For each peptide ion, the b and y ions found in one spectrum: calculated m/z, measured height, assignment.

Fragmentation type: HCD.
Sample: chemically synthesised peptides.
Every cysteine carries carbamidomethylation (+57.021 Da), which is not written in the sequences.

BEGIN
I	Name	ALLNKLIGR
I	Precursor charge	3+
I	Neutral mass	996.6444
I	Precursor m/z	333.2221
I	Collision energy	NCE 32
175.119 / 21 (y1)
185.128 / 15 (b2)
232.140 / 22 (y2)
345.224 / 82 (y3)
350.727 / 11 (y6(2+))
407.269 / 6 (y7(2+))
458.309 / 100 (y4)
586.404 / 49 (y5)
700.446 / 39 (y6)
END

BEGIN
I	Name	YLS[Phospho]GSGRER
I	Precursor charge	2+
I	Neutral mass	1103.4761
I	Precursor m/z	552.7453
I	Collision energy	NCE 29
175.119 / 49 (y1)
277.155 / 18 (b2)
302.662 / 6 (y5(2+))
304.162 / 16 (y2)
331.172 / 100 (y6(2+))
414.672 / 47 (y7(2+))
444.153 / 12 (b3)
471.214 / 13 (y8(2+))
517.284 / 10 (y4)
604.316 / 6 (y5)
661.338 / 19 (y6)
828.336 / 20 (y7)
END

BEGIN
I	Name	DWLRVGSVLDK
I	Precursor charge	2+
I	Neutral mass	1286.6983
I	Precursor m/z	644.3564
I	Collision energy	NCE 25
147.113 / 34 (y1)
262.140 / 42 (y2)
302.114 / 10 (b2)
375.224 / 15 (y3)
407.714 / 1 (b7(2+))
415.198 / 1 (b3)
457.248 / 1 (b8(2+))
474.292 / 3 (y4)
493.803 / 5 (y9(2+))
513.790 / 2 (b9(2+))
561.324 / 2 (y5)
571.299 / 10 (b4)
586.843 / 100 (y10(2+))
618.346 / 5 (y6)
670.367 / 3 (b5)
717.414 / 5 (y7)
727.389 / 4 (b6)
814.421 / 6 (b7)
873.515 / 2 (y8)
913.489 / 24 (b8)
986.599 / 3 (y9)
1026.573 / 36 (b9)
1141.600 / 35 (b10)
END

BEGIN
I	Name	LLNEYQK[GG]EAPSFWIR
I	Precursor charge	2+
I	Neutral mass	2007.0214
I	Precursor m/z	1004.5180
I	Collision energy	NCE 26
175.119 / 16 (y1)
227.175 / 5 (b2)
288.203 / 9 (y2)
341.218 / 6 (b3)
470.261 / 11 (b4)
474.282 / 12 (y3)
633.324 / 6 (b5)
708.383 / 8 (y5)
761.383 / 8 (b6)
769.891 / 10 (y11(2+))
805.436 / 100 (y6)
834.412 / 9 (y12(2+))
876.473 / 43 (y7)
891.434 / 42 (y13(2+))
947.976 / 28 (y14(2+))
1003.521 / 17 (b7)
1005.515 / 43 (y8)
1132.563 / 14 (b8)
1203.600 / 43 (b9)
1247.653 / 23 (y9)
1375.712 / 20 (y10)
1538.775 / 11 (y11)
END

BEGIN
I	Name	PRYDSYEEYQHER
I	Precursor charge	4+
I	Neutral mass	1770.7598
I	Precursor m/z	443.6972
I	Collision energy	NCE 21
175.119 / 4 (y1)
221.114 / 3 (y3(2+))
254.161 / 6 (b2)
266.629 / 37 (b4(2+))
285.143 / 2 (y4(2+))
304.162 / 6 (y2)
310.145 / 24 (b5(2+))
366.675 / 17 (y5(2+))
385.168 / 19 (y8(3+))
391.677 / 8 (b6(2+))
414.179 / 3 (y9(3+))
431.196 / 38 (y6(2+))
441.220 / 24 (y3)
456.198 / 12 (b7(2+))
495.717 / 100 (y7(2+))
520.720 / 11 (b8(2+))
532.251 / 14 (b4)
558.910 / 8 (y12(3+))
569.279 / 9 (y4)
577.249 / 37 (y8(2+))
602.251 / 4 (b9(2+))
619.283 / 53 (b5)
620.765 / 26 (y9(2+))
678.279 / 3 (y10(2+))
732.342 / 6 (y5)
759.810 / 2 (y11(2+))
782.347 / 11 (b6)
861.385 / 2 (y6)
911.389 / 2 (b7)
1040.432 / 2 (b8)
END